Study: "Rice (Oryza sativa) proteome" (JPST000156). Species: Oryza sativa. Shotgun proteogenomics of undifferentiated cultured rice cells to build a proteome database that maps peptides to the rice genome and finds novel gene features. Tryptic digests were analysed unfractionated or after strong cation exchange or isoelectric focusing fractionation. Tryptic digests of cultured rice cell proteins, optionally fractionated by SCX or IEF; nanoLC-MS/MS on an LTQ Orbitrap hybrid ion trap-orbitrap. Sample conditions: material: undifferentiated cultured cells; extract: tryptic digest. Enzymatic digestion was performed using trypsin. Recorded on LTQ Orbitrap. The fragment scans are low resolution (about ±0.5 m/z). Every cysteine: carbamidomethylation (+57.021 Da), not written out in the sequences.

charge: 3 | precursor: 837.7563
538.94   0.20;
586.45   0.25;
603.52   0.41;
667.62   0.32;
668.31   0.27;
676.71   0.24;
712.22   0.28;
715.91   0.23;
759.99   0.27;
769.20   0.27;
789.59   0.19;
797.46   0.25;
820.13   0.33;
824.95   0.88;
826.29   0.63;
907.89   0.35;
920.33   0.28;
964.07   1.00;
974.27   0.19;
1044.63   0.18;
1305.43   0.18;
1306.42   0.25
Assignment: EYIEHPAHVEFANEFLPVLEK 0.90
Modifications: none; Monoisotopic mass: 2510.2482 Da; Share of listed intensity explained: 69%; Bonds covered: 8 of 20; Protein match: Os01g0516600 protein (Os01g0516600, A0A0P0V3N9); Position in protein: 79-99; Organism: Oryza sativa; Precursor neutral mass: 2510.247 Da; Stretches of unproven order: E1-H5, P6-V9, E14-F15, P17-K21
What each peak is:
y8+	974.27
y11+ +FAN	1306.42
y16++	920.33
b9++	538.94
b10++ +E	603.52
b11++ +F	676.71
b12++ +A	712.22
b15++ +NEF	907.89
b16++ +L	964.07
b11-H2O++	667.62
b13-H2O++	759.99
b14-H2O++	824.95
b6+ or b13++	769.20
y18-H2O++ or y18-NH3++	1044.63